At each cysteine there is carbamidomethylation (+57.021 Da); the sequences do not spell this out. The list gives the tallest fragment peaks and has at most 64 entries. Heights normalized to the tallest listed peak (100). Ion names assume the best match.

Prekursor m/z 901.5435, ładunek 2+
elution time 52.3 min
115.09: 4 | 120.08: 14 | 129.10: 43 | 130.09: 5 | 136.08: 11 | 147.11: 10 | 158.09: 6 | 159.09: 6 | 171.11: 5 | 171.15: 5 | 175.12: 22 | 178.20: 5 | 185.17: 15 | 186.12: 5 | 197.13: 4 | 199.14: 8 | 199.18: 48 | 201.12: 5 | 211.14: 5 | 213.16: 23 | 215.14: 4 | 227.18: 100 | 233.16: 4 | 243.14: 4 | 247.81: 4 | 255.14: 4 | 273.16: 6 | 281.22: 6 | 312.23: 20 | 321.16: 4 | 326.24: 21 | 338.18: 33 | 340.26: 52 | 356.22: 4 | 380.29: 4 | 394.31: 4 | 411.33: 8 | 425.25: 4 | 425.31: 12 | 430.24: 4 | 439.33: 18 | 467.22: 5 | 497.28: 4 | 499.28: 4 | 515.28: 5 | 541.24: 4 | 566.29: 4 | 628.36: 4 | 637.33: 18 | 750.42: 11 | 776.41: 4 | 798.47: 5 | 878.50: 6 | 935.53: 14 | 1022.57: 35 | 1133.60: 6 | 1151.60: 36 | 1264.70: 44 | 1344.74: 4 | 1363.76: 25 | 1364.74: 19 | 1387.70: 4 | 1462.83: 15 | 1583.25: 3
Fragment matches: 175.12 y1; 338.18 y2; 467.22 y3; 566.29 y4; 637.33 y5; 750.42 y6; 935.53 y8; 1022.57 y9; 1151.60 y10; 1264.70 y11; 1363.76 y12; 1462.83 y13; 227.18 b2; 340.26 b3; 439.33 b4; 158.09 y1-17; 321.16 y2-17; 1133.60 y10-18; 199.18 a2; 411.33 a4; 171.11 int AV; 171.15 int VV-28; 185.17 int IV-28; 186.12 int GK; 199.14 int VV; 213.16 int IV; 243.14 int LE; 255.14 int SGK-18; 273.16 int SGK; 312.23 int IVV; 326.24 int LIV; 425.31 int LIVV; 136.08 imm. Y
Interpretation: LLIVVLESGKIAVEYR, probability 99%
Modifications: none | Error: +0.6 ppm | Matched intensity: 76% | Bond coverage: 13 of 15 | Observed mass: 1801.072 Da

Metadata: Sample details: run type: standard. Fragmentation was done with HCD. The peptides are synthetic standards.